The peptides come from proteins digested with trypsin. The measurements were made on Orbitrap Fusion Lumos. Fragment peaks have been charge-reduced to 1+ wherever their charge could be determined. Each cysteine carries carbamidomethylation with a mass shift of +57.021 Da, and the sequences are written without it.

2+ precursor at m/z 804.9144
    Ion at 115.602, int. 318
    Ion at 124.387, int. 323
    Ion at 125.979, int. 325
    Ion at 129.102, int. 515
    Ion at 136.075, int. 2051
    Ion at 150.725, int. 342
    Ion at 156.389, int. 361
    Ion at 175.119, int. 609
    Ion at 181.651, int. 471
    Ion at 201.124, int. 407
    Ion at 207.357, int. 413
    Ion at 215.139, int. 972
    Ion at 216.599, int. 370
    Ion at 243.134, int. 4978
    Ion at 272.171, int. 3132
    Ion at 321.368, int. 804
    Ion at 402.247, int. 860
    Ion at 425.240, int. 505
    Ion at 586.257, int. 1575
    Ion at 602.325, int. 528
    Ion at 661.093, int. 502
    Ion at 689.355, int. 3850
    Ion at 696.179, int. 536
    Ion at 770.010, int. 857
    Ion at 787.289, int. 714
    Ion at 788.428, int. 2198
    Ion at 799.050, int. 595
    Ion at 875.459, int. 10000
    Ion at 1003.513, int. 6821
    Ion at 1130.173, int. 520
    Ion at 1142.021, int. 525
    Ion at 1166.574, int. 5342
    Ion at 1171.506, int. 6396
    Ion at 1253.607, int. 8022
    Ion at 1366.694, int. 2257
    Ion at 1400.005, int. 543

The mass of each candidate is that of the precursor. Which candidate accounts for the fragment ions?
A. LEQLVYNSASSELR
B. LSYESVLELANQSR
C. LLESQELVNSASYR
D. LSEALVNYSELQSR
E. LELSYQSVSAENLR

Option E. Series b and y, matched ions: 3 for A, 2 for B, 3 for C, 2 for D and 11 for E.

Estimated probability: 0.99
Peaks accounted for: immonium Y = 136.08, y1+ = 175.12, internal LS = 201.12, a2+ = 215.14, b2+ = 243.13, y3+ = 402.25, b4-H2O+ = 425.24, y5+ = 602.33, y6+ = 689.36, y7+ = 788.43, y8+ = 875.46, y9+ = 1003.51, y10+ = 1166.57, y11+ = 1253.61, y12+ = 1366.69